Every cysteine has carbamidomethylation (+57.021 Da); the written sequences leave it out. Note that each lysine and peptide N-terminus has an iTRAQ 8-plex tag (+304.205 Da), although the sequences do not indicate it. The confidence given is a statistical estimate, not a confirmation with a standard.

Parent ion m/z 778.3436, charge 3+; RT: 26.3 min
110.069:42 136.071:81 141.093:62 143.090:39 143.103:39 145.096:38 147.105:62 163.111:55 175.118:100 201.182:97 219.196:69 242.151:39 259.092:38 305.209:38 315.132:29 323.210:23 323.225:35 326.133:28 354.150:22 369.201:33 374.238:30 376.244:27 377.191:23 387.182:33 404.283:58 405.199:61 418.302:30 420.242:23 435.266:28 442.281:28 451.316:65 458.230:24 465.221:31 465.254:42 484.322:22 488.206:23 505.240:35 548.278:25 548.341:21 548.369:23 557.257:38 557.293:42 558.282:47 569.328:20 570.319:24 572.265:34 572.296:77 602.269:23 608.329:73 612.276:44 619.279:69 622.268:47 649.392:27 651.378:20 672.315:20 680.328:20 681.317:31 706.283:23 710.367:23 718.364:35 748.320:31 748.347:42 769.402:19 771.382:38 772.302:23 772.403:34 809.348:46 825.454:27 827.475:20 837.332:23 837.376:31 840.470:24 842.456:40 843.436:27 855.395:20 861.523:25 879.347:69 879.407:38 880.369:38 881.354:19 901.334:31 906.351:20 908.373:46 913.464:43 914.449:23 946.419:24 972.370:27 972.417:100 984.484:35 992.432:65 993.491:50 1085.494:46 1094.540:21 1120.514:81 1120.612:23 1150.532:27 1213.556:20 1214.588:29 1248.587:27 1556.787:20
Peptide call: CM[+15.9949]CEALQQIMENQSDR (prob. 0.99)
Elemental formula: C84[13C]7H153N28[15N]O34S4
Calculated monoisotopic mass: 2332.0223 Da
Bond coverage: 12 of 15
Order not fixed by the main ion series: C1-M2, Q13-D15
Explained peaks: 175.118 y1 | 305.209 whole tag | 488.206 y4-NH3 | 505.240 y4 | 548.278 b2-CH4SO | 612.276 b2 | 619.279 y5 | 672.315 y11-H2O(2+) | 681.317 y11(2+) | 748.320 y6 | 772.302 b3 | 879.347 y7 | 901.334 b4 | 972.370 b5 | 992.432 y8 | 1085.494 b6 | 1120.514 y9 | 1213.556 b7 | 1248.587 y10

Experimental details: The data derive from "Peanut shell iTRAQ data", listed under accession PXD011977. Species: Arachis hypogaea. Sample conditions: run type: fraction series; material: shell; extract: high-pH reversed-phase peptide fraction; itraq channels: mixed treatment conditions. Protease used: trypsin. Recorded on TripleTOF 5600.